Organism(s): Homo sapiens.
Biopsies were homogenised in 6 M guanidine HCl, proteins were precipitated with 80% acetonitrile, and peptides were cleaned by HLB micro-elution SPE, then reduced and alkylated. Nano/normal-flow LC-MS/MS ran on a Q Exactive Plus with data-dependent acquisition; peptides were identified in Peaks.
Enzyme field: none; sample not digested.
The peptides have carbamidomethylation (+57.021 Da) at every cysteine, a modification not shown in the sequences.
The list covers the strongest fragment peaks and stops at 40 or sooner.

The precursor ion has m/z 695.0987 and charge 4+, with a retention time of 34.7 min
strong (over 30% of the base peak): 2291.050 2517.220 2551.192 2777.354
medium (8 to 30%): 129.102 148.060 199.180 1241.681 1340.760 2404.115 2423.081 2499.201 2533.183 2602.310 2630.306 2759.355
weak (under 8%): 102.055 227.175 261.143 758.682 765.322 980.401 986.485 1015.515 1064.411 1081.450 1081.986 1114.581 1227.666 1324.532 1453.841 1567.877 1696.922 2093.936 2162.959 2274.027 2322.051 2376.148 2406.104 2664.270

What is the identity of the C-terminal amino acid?
E, that is, glutamate.

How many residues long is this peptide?
24 amino acid residues.

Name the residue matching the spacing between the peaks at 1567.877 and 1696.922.
The residue mass of glutamate (E) is 129.043, which matches the gap of 129.045.

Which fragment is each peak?
2777.35	precursor
2551.19	y_22
2517.22	b_22
2423.08	y_21
199.18	a_2
2533.18	y_22-H2O
2630.31	b_23
1340.76	b_12
2602.31	a_23
148.06	y_1
1241.68	b_11
2499.20	b_22-H2O
2093.94	y_18
1453.84	b_13
2322.05	y_20
227.18	b_2
980.40	y_8
1081.45	y_9
1324.53	y_11
1567.88	b_14
1696.92	b_15
102.06	immonium E
261.14	y_2
2664.27	y_23

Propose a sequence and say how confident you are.
LIKTVETRDGQVINETSQHHDDLE [confident]

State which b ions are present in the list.
b2, b11, b12, b13, b14, b15, b22 and b23.